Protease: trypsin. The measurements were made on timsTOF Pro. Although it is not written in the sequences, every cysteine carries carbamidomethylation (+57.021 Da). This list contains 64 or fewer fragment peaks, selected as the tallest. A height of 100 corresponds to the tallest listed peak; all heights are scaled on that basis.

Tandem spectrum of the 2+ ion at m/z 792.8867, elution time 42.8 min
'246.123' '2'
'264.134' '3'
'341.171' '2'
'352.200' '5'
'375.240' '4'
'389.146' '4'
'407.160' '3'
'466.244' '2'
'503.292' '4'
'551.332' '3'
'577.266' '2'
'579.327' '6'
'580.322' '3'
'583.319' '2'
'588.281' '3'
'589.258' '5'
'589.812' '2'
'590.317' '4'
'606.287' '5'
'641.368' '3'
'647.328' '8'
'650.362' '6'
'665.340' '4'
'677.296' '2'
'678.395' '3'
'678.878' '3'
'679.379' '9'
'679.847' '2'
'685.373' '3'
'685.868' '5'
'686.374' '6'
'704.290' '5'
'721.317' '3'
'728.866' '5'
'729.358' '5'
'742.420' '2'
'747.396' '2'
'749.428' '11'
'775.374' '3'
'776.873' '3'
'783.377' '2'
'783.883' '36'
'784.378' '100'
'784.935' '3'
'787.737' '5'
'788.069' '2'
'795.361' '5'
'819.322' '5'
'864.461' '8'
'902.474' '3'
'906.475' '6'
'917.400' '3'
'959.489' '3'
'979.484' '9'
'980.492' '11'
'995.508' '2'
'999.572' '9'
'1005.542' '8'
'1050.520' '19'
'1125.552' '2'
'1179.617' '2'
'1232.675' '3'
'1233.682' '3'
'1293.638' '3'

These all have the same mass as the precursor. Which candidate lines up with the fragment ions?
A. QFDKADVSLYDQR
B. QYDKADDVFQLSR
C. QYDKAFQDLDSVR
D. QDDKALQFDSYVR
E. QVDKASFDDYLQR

B

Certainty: confident, 99%
Marked peaks:
- precursor-NH3++, 784.378
- precursor-H2O++, 783.883
- y9, 1050.520
- y6, 749.428
- y8, 979.484
- y7, 864.461
- y11++, 647.328
- y5, 650.362
- b5-NH3, 589.258
- b6-NH3, 704.290
- y12++, 728.866
- b7-NH3, 819.322
- b5, 606.287
- y4, 503.292
- b3-H2O, 389.146
- y3, 375.240
- y11, 1293.638
- b3, 407.160
- b6, 721.317
- b5-H2O, 588.281
- a2, 264.134
- b8-H2O, 917.400
- y10++, 589.812